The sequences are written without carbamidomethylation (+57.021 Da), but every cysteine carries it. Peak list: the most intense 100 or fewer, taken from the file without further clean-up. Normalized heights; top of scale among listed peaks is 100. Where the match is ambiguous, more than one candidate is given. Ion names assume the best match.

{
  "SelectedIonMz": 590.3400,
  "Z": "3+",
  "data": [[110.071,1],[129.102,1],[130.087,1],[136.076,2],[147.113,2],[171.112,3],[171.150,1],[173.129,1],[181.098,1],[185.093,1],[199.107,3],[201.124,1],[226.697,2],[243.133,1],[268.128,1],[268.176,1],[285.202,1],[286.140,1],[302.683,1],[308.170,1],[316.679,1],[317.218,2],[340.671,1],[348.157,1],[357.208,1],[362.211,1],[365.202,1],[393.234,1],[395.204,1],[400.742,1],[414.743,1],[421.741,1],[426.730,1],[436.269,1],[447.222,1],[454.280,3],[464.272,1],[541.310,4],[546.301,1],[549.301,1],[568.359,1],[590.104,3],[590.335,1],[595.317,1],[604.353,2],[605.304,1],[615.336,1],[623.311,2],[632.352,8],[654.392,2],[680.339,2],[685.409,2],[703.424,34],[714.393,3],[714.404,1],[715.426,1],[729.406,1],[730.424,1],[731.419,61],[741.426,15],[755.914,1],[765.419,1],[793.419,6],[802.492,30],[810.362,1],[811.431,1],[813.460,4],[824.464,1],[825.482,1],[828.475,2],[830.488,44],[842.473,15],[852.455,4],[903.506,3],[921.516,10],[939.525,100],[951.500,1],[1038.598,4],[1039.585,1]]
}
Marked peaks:
y1: 147.113
y3: 317.218
y4: 454.280
y5: 541.310
y6: 654.392
y7: 741.426
y8: 842.473
y8²⁺: 421.741
y9: 939.525
y10: 1038.598
b2: 285.202
b5: 632.352
b5²⁺: 316.679
b6: 731.419
b7: 830.488
b8²⁺: 464.272
y1-H2O: 129.102
y1-NH3: 130.087
y4-H2O: 436.269
y7-H2O²⁺: 362.211
y8-H2O: 824.464
y9-H2O: 921.516
b2-NH3: 268.176
b5-NH3²⁺: 308.170
b6-NH3: 714.393
b6-H2O²⁺: 357.208
b7-NH3: 813.460
a5: 604.353
a6: 703.424
a7: 802.492
internal GI: 171.112
internal SL-CO: 173.129
internal PT-H2O: 181.098
internal PS: 185.093
internal PT: 199.107
internal SL: 201.124
internal PTS-H2O: 268.128
internal PTS: 286.140
internal PSY: 348.157
internal LSHG: 395.204
internal PSYV: 447.222
internal PTSLSH: 623.311
immonium H: 110.071
immonium Y: 136.076
Leading candidate: KRPSYVVPTSLSHGIK
Estimated probability: 99%
Mods: none
Formula: C80H133N23O22
Theoretical neutral mass: 1767.9996 Da
Cleavages seen: 11 of 15
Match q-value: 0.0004
From protein: Ubiquitin carboxyl-terminal hydrolase 20 (USP20, Q9Y2K6)
Location: 203-218
Precursor neutral mass: 1767.998 Da

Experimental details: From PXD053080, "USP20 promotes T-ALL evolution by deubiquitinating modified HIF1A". Organism: Homo sapiens. Sample details: material: cell lysate immunoprecipitate; genotype: USP20-Flag overexpression; treatment: anti-Flag (USP20-Flag) pull-down. The protease here was trypsin. MS used: Orbitrap Exploris 480. Fragment m/z values are singly charged equivalents where a charge could be assigned, and as recorded otherwise.